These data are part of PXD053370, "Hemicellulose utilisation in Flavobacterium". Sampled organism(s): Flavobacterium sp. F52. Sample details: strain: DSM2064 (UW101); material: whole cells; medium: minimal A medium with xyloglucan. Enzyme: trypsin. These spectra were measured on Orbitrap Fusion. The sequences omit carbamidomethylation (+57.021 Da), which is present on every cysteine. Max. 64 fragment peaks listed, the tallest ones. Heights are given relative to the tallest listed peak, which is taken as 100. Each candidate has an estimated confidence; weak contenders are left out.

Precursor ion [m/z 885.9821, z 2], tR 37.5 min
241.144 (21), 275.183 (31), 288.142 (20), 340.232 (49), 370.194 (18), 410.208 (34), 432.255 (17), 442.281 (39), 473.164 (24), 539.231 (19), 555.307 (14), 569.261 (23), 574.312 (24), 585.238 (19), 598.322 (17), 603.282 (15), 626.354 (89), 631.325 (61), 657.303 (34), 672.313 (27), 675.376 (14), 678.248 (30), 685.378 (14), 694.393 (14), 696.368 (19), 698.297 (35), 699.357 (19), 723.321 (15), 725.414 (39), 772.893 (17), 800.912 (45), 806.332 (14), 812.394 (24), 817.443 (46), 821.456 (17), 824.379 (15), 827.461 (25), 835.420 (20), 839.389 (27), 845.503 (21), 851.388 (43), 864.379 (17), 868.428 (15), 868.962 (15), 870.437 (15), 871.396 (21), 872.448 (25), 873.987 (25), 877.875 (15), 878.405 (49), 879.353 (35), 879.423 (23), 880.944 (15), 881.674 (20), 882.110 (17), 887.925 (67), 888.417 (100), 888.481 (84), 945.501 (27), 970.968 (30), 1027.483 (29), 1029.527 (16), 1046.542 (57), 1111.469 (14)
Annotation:
* 574.312 = y5
* 817.443 = y8
* 945.501 = y9
* 1046.542 = y10
* 555.307 = b5
* 626.354 = b6
* 725.414 = b7
* 1029.527 = y10-NH3
Top hit: [Delta:H(2)C(2)]-TLVTNAVTQVSGENLAK [40%]